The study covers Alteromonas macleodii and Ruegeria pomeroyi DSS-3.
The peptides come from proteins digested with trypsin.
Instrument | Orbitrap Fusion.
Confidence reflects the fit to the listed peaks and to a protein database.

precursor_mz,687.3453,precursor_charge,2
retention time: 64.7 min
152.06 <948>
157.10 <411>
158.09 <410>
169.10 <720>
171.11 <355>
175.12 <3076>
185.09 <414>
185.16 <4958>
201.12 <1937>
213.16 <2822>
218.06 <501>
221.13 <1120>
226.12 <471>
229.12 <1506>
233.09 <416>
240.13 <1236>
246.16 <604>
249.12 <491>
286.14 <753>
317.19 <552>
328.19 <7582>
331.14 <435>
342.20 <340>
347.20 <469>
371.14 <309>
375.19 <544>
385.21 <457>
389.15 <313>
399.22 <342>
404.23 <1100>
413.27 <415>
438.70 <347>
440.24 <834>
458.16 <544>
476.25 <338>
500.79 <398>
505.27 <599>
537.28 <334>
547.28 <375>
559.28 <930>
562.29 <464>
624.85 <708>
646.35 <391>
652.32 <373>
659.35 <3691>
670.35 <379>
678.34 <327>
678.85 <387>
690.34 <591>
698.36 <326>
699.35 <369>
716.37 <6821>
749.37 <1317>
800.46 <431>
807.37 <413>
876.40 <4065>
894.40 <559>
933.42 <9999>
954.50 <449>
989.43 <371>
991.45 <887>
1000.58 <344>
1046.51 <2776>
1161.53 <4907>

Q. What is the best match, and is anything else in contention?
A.
  VLDLGC[Carbamidomethyl]GPGTSAAR | almost certain, 99%

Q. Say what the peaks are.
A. y1-NH3 at 158.09; int. LG at 171.11; y1 at 175.12; a2 at 185.16; int. LD-CO at 201.12; b2 at 213.16; int. GC[Carbamidomethyl] at 218.06; int. LD at 229.12; y2 at 246.16; int. DLG at 286.14; y3 at 317.19; b3 at 328.19; int. LGC[Carbamidomethyl] at 331.14; int. LDL at 342.20; int. LDLG at 399.22; y4 at 404.23; y9++ at 438.70; y5 at 505.27; y6 at 562.29; y7 at 659.35; precursor-H2O++ at 678.34; y8-H2O at 698.36; y8-NH3 at 699.35; y8 at 716.37; y9 at 876.40; y10 at 933.42; y11 at 1046.51; y12 at 1161.53